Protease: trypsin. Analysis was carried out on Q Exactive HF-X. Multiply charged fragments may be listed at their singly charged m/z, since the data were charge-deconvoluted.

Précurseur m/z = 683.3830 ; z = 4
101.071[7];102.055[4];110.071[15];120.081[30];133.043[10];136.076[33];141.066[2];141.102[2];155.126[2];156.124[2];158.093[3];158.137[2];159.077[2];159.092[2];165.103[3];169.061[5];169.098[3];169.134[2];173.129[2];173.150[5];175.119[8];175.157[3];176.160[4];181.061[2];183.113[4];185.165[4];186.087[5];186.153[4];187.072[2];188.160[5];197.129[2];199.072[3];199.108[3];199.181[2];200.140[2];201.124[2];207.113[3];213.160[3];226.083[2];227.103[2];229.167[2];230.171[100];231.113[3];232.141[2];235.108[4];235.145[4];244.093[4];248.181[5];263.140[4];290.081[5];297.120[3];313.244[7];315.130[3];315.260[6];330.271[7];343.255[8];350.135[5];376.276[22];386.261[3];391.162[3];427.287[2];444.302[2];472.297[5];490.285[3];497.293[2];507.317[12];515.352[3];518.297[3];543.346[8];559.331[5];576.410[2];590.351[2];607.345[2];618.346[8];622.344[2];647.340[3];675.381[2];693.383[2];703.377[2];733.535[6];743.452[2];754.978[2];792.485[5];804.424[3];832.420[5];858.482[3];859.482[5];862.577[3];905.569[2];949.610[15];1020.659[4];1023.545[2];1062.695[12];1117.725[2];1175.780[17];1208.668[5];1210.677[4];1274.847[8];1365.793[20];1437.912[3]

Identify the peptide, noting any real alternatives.
GQK[TMT6plex]C[Carbamidomethyl]EFQDAYVLLSEK[TMT6plex]K[TMT6plex] (high)

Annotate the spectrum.
376.28 -> y1; 733.54 -> y2; 862.58 -> y3; 949.61 -> y4; 1062.70 -> y5; 1175.78 -> y6; 1274.85 -> y7; 1437.91 -> y8; 754.98 -> y9(2+); 186.09 -> b2; 543.35 -> b3; 703.38 -> b4; 832.42 -> b5; 169.06 -> b2-17; 158.09 -> a2; 515.35 -> a3; 675.38 -> a4; 804.42 -> a5; 315.13 -> internal QDA; 350.14 -> internal DAY; 391.16 -> internal FQD; 647.34 -> internal K[TMT6plex]C[Carbamidomethyl]E; 101.07 -> Q immonium; 102.06 -> E immonium; 120.08 -> F immonium; 133.04 -> C(cam) immonium; 136.08 -> Y immonium; 230.17 -> cleaved tag

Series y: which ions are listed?
y1, y2, y3, y4, y5, y6, y7, y8 and y9.

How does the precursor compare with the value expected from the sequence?
The mass error is -0.1 ppm, as the calculated m/z is 683.3830.

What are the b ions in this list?
b2, b3, b4 and b5.

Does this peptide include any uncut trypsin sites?
It contains 2, located after K3 and K16.